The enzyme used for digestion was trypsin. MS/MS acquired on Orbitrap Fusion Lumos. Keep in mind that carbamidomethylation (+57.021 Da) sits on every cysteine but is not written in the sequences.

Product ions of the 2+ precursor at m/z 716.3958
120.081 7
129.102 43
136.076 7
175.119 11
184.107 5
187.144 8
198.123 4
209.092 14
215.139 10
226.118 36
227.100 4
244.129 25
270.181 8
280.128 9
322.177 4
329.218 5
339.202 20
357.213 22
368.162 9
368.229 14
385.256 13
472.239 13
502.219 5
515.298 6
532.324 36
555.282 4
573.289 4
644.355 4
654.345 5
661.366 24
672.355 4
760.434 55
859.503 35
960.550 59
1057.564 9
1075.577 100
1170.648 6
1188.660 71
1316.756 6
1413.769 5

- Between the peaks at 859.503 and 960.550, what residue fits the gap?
  The observed gap, 101.047, agrees with the residue mass of threonine (T), 101.048.

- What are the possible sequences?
  DKLDTVVEFPIR (confidence 0.99)

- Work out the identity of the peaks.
  - y9, 1075.577
- y10, 1188.660
- y8, 960.550
- y6, 760.434
- b2-H2O, 226.118
- y4, 532.324
- y7, 859.503
- b2, 244.129
- y5, 661.366
- b3, 357.213
- b3-H2O, 339.202
- y3-NH3, 368.229
- b4, 472.239
- y3, 385.256
- y1, 175.119
- y9-H2O, 1057.564
- immonium F, 120.081
- y10-H2O, 1170.648
- y11, 1316.756
- y4-NH3, 515.298
- b6-H2O, 654.345
- a3, 329.218
- b5, 573.289
- b6, 672.355
- b2-NH3, 227.100
- b5-H2O, 555.282

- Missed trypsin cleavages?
  Yes, 1; the enzyme did not cut after K2.

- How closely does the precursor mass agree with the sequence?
  Against the calculated m/z of 716.3957, the error is +0.1 ppm.

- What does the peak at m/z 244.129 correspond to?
  The annotation at m/z 244.129 is b2, which stands for the first 2 residues (DK), charge 1+.